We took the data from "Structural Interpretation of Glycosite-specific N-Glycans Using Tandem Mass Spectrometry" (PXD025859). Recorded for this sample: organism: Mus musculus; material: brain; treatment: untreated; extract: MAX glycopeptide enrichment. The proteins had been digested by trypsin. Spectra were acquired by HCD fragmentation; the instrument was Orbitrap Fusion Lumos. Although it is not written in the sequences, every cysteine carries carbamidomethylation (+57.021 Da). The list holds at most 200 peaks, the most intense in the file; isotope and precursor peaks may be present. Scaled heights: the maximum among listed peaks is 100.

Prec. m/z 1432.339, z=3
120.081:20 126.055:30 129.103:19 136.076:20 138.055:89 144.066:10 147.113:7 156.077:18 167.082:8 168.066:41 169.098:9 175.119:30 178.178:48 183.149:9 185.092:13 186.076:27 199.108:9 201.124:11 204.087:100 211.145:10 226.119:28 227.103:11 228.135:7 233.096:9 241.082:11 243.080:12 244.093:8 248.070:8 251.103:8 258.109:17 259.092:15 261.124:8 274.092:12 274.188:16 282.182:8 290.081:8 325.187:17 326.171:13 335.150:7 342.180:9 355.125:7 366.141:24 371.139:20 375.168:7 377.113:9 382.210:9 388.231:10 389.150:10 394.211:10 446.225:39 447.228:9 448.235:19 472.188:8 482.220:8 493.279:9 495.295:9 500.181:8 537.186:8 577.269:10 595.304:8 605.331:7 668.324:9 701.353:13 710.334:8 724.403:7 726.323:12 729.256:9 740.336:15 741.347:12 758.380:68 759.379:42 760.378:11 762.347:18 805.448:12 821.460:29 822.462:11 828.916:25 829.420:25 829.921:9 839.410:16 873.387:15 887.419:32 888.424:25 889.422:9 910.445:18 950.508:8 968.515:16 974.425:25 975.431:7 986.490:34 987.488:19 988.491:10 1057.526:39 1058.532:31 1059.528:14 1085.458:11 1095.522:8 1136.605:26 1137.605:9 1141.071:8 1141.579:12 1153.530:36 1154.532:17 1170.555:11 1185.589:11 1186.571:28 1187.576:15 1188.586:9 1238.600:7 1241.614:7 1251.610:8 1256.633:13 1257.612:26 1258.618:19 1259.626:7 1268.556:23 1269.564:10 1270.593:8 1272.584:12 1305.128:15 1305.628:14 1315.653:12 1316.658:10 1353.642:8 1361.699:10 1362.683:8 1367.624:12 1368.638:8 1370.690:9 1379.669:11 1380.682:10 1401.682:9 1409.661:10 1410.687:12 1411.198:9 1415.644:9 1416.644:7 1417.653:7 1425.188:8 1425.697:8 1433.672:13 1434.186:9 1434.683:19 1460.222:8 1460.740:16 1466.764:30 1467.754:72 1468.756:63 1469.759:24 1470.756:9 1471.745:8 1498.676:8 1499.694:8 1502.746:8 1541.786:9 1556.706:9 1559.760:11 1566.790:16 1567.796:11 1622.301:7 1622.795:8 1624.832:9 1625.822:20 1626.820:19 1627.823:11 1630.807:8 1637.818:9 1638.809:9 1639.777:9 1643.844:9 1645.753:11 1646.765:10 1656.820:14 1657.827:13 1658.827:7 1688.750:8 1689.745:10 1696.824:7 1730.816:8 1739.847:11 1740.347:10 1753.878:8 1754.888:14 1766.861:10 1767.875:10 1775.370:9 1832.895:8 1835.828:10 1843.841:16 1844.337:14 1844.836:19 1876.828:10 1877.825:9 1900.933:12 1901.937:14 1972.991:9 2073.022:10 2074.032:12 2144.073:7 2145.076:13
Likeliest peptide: EMQENDASMQNVVFDYLHATAFQGTPLAQ(+0.98)AVEGPSENVR
Confidence in the match: 85%
Competing matches: none found
Modifications: deamidation on Q29 | Calculated monoisotopic mass: 4293.9583 Da | Share of listed intensity explained: 33% | Bond coverage: 19 of 38 | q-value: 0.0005 | Species: Mus musculus | Measured neutral mass: 4293.995 Da | Order taken from the database: E1-Q3, E4-L17, T20-A21, G24-T25, P34-E36
Assignments: [(175.12, "y1"), (274.19, "y2"), (388.23, "y3"), (701.35, "y6"), (758.38, "y7"), (887.42, "y8"), (986.49, "y9"), (1057.53, "y10"), (1186.57, "y11"), (1257.61, "y12"), (1370.69, "y13"), (1467.75, "y14"), (1625.82, "y16"), (1753.88, "y17"), (1900.93, "y18"), (2073.02, "y20"), (2144.07, "y21"), (1141.07, "y22(2+)"), (389.15, "b3"), (342.18, "y6-H2O(2+)"), (1401.68, "y26-NH3(2+)"), (1730.82, "y32-NH3(2+)"), (243.08, "b2-H2O"), (371.14, "b3-H2O"), (500.18, "b4-H2O"), (729.26, "b6-H2O"), (233.10, "a2"), (282.18, "int(PLA)"), (120.08, "imm F"), (136.08, "imm Y"), (759.38, "y7 M+1"), (760.38, "y7 M+2"), (888.42, "y8 M+1"), (889.42, "y8 M+2"), (987.49, "y9 M+1"), (988.49, "y9 M+2"), (1058.53, "y10 M+1"), (1059.53, "y10 M+2"), (1141.58, "y22(2+) M+1"), (1187.58, "y11 M+1"), (1188.59, "y11 M+2"), (1258.62, "y12 M+1"), (1259.63, "y12 M+2"), (1468.76, "y14 M+1"), (1469.76, "y14 M+2"), (1470.76, "y14 M+3"), (1626.82, "y16 M+1"), (1627.82, "y16 M+2"), (1754.89, "y17 M+1"), (1901.94, "y18 M+1"), (2074.03, "y20 M+1"), (2145.08, "y21 M+1")]